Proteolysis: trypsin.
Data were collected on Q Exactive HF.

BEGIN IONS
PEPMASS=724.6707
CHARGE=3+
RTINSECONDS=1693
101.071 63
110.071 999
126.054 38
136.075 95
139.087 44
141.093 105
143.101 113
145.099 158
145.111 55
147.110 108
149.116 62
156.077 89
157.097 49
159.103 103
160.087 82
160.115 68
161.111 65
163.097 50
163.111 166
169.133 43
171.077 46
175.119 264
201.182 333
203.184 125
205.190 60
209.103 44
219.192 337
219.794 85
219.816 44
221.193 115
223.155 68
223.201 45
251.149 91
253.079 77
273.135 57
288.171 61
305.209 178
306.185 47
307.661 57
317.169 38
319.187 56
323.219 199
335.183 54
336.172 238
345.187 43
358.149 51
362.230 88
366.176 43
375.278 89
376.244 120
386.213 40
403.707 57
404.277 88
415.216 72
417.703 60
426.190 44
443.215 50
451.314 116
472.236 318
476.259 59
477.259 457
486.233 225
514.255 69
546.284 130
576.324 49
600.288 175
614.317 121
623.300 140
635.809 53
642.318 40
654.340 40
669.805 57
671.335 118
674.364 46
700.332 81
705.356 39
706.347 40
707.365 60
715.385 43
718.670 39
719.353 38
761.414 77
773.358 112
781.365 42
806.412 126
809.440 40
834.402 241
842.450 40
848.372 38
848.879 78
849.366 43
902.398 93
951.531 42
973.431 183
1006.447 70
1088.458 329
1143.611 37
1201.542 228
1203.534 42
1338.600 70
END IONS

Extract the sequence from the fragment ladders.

Precursor: m/z 724.6707; charge: 3+; neutral mass: 2170.990 Da.

Reading the y ions from the C-terminus, with water plus a proton (19.018) as the start:
y1 175.119: +156.101 = R
y3 443.215: +268.096 = a gap, perhaps H + M
y4 514.255: +71.040 = A
y5 642.318: +128.063 = Q
y6 773.358: +131.040 = M
y7 902.398: +129.040 = E
y8 973.431: +71.033 = A
y9 1088.458: +115.027 = D
y10 1201.542: +113.084 = L/I
y11 1338.600: +137.058 = H
MH+ exceeds the last y ion by 833.40, corresponding to an unassigned stretch

b ladder as read from the N-terminus, with a proton (1.007) as the base:
b1 362.230: +361.223 = G with the terminal +304.21
b2 477.259: +115.029 = D
b3 614.317: +137.058 = H
b4 671.335: +57.018 = G
b5 834.402: +163.067 = Y

The steps fix [+304.2054]-GDHGYHLDAEMQA[268.096]R, where a mass stands for residues that they leave open. Leu and Ile weigh the same, so both are written L.

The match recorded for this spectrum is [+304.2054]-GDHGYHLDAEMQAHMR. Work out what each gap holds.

HM weighs 268.099, for the gap of 268.096.
Total: 2170.994 Da calculated, 2170.990 Da from the precursor.

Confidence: near certain, 99%
Interpreted peaks: Q immonium = 101.071; H immonium = 110.071; Y immonium = 136.075; y1 = 175.119; AH internal = 209.103; HL-CO internal = 223.155; HL internal = 251.149; intact tag = 305.209; b3 2+ = 307.661; b4 2+ = 336.172; HGY internal = 358.149; b1 = 362.230; HLD internal = 366.176; b5 2+ = 417.703; y3-NH3 = 426.190; y3 = 443.215; b2 = 477.259; b6 2+ = 486.233; y4 = 514.255; b8 2+ = 600.288; b3 = 614.317; b9 2+ = 635.809; y5 = 642.318; y11 2+ = 669.805; b4 = 671.335; b10 2+ = 700.332; p-H2O 3+ = 718.670; y6 = 773.358; a5 = 806.412; b5 = 834.402; y14 2+ = 848.372; y7 = 902.398; y8 = 973.431; y9 = 1088.458; y10 = 1201.542; y11 = 1338.600